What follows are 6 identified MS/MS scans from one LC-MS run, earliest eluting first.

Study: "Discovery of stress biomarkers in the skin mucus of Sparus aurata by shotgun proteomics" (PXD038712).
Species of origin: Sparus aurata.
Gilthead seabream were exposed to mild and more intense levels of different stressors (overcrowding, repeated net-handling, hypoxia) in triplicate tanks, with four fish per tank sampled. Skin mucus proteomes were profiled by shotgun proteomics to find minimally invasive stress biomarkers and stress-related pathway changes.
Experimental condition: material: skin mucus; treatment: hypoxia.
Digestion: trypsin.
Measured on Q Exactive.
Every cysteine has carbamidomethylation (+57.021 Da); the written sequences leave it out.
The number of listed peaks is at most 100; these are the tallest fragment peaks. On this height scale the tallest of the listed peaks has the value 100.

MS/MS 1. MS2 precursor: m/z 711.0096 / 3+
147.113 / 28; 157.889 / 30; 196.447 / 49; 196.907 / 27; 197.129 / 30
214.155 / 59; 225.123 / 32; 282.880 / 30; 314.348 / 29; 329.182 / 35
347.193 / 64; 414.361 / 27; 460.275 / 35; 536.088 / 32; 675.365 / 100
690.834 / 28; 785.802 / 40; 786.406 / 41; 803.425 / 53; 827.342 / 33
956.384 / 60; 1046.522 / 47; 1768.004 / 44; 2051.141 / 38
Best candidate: QLDDKDEEINQQSQLAEK
Chance of being right: 90%
Mass error: -0.3 ppm | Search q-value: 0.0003 | Protein match: Kinesin-like protein (KIF5B, A0A671WMP3) | Location: 429-446 | Taxon: Sparus aurata
Fragment ions:
147.113	y1
214.155	a2
225.123	b2-NH3
329.182	a3
347.193	y3
460.275	y4
675.365	y6
786.406	y7-NH3
803.425	y7
827.342	b7-NH3
956.384	b8-NH3

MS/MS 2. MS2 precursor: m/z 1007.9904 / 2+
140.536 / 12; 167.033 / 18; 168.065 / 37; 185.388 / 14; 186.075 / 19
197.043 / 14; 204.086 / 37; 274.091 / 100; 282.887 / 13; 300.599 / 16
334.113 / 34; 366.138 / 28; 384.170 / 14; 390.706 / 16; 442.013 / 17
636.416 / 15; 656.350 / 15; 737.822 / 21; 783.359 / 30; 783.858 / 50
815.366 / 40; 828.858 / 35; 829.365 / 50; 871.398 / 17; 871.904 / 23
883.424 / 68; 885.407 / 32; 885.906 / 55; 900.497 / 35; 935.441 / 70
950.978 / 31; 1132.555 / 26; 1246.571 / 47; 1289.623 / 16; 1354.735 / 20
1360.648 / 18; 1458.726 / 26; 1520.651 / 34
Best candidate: DNTRAPIDNYQACHLVK
Chance of being right: 90%
Mass error: -1.4 ppm | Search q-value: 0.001
Fragment ions:
656.350	y5
828.858	b14++
829.365	b14++ isotope
883.424	b8
885.407	b15++
885.906	b15++ isotope
1132.555	y9
1360.648	y11

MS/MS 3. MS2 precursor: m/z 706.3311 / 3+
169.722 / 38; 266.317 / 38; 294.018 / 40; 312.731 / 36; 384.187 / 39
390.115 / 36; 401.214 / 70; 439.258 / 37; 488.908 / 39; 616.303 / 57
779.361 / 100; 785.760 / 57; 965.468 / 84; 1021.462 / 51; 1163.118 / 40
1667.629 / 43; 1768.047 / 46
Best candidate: LNEHGVNQEMSVYNTPER
Chance of being right: 90%
Mass error: +3.4 ppm | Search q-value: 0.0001
Fragment ions:
384.187	y3-NH3
401.214	y3
616.303	y5
779.361	y6
965.468	y8
1021.462	b9

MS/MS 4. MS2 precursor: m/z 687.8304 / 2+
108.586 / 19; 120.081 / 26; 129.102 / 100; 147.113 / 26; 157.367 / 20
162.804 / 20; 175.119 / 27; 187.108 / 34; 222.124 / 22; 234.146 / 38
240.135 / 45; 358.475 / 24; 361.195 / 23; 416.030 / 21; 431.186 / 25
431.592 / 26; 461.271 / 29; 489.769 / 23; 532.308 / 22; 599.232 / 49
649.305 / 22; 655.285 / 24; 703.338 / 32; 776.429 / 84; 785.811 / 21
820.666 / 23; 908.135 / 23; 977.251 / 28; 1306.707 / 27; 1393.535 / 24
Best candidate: [Gln->pyro-Glu]-QKEDDPFANLSK
Chance of being right: 99%
Mass error: -0.0 ppm | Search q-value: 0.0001 | Protein match: ATP-binding cassette sub-family F member 1 (ABCF1, A0A671U290) | Location: 249-260 | Taxon: Sparus aurata
Fragment ions:
120.081	F immonium
129.102	y1-H2O
147.113	y1
222.124	b2-H2O
234.146	y2
240.135	b2
461.271	y4
532.308	y5
599.232	b5
776.429	y7

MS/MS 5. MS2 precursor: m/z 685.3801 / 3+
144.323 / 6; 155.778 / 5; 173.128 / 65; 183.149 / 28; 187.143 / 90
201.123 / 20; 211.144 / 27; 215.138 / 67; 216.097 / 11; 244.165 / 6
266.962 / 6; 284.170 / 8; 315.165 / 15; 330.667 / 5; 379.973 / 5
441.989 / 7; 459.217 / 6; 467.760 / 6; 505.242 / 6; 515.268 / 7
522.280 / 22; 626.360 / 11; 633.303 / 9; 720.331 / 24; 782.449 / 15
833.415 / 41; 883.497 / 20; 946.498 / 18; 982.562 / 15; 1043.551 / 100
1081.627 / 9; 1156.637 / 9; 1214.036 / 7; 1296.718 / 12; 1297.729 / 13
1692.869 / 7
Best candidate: TVSGVSQVSGAVVTGVTAVAHK
Chance of being right: 90%
Mass error: +0.8 ppm | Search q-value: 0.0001 | Protein match: Alpha-synuclein-like (LOC115593266, A0A671VE22) | Location: 55-76 | Taxon: Sparus aurata
Fragment ions:
173.128	a2
201.123	b2
216.097	int. SGA
284.170	y2
315.165	int. VSQ
626.360	y6
782.449	y8
883.497	y9
982.562	y10
1081.627	y11
1296.718	y14
1297.729	y14 isotope

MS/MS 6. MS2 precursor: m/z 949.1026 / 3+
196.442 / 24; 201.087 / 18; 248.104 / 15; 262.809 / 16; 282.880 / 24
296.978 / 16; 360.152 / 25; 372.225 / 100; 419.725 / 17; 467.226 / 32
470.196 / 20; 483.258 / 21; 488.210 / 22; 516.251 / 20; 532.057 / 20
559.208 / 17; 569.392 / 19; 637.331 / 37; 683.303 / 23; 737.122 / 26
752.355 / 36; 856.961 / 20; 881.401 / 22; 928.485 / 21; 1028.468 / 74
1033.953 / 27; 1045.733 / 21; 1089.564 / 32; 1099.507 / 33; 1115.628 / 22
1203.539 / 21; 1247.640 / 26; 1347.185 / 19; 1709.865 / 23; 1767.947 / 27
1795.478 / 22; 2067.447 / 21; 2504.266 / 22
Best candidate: ELLCTQMGLSPSVSNEAFEDAVYER
Chance of being right: 90%
Mass error: -3.0 ppm | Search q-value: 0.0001 | Protein match: Alpha-aminoadipic semialdehyde synthase, mitochondrial (AASS, A0A671V437) | Location: 831-855 | Taxon: Sparus aurata
Fragment ions:
467.226	y3
516.251	b4
637.331	y5
752.355	y6
881.401	y7
1028.468	y8
1099.507	y9